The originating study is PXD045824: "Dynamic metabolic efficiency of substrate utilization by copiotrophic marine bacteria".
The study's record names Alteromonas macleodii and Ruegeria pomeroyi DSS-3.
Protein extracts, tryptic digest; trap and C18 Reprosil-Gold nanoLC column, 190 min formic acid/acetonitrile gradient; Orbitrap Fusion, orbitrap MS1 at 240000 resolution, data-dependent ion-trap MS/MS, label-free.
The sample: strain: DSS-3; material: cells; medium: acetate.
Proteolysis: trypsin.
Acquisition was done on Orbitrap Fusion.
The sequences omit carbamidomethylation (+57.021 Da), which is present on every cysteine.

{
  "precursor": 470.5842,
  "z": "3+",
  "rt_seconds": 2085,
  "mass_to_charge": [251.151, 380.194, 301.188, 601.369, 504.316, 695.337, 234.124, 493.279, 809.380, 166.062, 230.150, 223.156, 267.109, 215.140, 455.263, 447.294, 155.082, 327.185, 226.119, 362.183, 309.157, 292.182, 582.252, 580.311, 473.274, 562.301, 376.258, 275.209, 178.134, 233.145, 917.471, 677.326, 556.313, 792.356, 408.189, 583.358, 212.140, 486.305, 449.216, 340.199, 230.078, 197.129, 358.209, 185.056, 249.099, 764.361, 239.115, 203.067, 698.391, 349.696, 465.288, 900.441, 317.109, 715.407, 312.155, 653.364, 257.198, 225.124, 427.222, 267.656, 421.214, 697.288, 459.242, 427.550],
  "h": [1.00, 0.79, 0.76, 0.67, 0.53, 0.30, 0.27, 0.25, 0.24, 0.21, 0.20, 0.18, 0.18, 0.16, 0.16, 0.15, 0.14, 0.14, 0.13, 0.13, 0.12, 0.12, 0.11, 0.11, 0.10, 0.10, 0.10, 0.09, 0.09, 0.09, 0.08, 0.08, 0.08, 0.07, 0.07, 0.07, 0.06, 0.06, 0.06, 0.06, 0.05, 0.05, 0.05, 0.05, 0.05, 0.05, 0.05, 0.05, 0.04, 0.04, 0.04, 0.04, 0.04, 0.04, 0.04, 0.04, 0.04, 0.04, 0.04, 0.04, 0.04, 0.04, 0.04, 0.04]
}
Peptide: LHELSDNPGATKK [firm]
Mods: none
Theoretical neutral mass: 1408.7310 Da
Precursor error: -0.2 ppm
Intensity explained: 79%
Cleavages seen: 10 of 12
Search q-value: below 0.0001
Protein: Large ribosomal subunit protein uL15 (rplO, Q5LW38)
Taxon: Ruegeria pomeroyi
Peaks accounted for:
275.21,y2+
376.26,y3+
447.29,y4+
504.32,y5+
601.37,y6+
301.19,y6++
715.41,y7+
358.21,y7++
917.47,y9+
459.24,y9++
251.15,b2+
380.19,b3+
493.28,b4+
580.31,b5+
695.34,b6+
809.38,b7+
257.20,y2-H2O+
486.31,y5-H2O+
583.36,y6-H2O+
292.18,y6-H2O++
698.39,y7-NH3+
349.70,y7-NH3++
900.44,y9-NH3+
362.18,b3-H2O+
562.30,b5-H2O+
677.33,b6-H2O+
792.36,b7-NH3+
223.16,a2+
155.08,PG internal
185.06,SD-H2O internal
203.07,SD internal
212.14,TK-H2O internal
226.12,PGA internal
230.08,DN internal
230.15,TK internal
239.12,HE-CO internal
249.10,HE-H2O internal
267.11,HE internal
317.11,SDN internal
455.26,PGATK internal